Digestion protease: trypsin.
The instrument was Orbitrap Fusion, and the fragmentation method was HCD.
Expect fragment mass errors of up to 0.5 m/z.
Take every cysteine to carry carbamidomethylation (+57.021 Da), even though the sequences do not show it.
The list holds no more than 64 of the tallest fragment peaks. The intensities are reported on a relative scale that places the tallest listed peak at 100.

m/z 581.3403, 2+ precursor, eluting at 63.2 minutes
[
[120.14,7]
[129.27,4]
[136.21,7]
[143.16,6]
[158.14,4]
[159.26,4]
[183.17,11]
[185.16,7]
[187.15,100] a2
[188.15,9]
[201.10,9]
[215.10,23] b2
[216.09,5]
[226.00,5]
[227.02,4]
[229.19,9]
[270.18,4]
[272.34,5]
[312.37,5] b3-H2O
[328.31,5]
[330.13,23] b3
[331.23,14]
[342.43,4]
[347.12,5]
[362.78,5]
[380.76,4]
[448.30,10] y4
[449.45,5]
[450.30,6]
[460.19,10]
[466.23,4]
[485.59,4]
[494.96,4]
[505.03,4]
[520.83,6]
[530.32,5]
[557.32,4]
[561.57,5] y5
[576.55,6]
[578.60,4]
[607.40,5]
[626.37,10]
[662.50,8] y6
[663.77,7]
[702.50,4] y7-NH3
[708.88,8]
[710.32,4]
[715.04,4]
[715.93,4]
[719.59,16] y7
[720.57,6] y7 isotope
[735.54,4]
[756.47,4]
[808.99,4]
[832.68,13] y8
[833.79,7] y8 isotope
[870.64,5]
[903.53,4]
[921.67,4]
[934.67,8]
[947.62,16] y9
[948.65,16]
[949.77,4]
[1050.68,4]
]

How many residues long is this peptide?
Number of residues: 11.

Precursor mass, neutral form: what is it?
1160.666 Da, found by subtracting 1.00728 from the m/z and multiplying the difference by 2.

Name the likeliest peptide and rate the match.
TLDLGTLTVTK (0.99)

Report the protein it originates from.
Catalase-related peroxidase (KEC54_13030, A0AAX3WPH9), residues 273 to 283; number of other genes with the same peptide: 2.